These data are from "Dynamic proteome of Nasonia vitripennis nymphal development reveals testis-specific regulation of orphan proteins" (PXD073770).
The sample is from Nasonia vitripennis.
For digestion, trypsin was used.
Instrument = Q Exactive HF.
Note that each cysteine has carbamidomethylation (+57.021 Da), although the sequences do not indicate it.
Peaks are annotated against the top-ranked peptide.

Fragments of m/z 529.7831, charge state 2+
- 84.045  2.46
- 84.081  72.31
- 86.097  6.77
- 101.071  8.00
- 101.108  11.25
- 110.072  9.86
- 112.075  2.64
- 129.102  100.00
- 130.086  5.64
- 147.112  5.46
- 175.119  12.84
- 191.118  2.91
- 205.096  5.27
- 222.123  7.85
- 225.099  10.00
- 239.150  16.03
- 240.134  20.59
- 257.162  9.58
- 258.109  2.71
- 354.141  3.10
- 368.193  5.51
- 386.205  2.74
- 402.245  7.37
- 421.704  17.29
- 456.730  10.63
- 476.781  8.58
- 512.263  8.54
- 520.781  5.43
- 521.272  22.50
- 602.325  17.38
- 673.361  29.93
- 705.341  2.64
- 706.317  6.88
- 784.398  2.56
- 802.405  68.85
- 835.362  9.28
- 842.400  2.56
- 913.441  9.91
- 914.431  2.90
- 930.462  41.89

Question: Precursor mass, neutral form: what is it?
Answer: Mass (neutral) 1057.552 Da, computed as (m/z − 1.00728) × 2.

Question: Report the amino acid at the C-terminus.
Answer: Arginine, R.

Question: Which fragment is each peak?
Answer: E-H2O immonium = 84.045 | K-NH3 immonium = 84.081 | L/I immonium = 86.097 | Q immonium = 101.071 | a1 = 101.108 | y1 = 175.119 | b2-H2O = 239.150 | b2-NH3 = 240.134 | b2 = 257.162 | internal QE = 258.109 | b3-H2O = 368.193 | b3 = 386.205 | y3 = 402.245 | y8-H2O 2+ = 456.730 | precursor-H2O 2+ = 520.781 | precursor-NH3 2+ = 521.272 | y5 = 602.325 | y6 = 673.361 | y7-H2O = 784.398 | y7 = 802.405 | y8-NH3 = 913.441 | y8 = 930.462

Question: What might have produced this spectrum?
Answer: KQEAAEINR
Estimated confidence: firm

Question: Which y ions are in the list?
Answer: y1, y3, y5, y6, y7 and y8.

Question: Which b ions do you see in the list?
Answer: b2 and b3.

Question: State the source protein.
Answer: Chitin-binding type-2 domain-containing protein (A0A7M6UF35), residues 76 to 84; it is shared, with other genes numbering 1.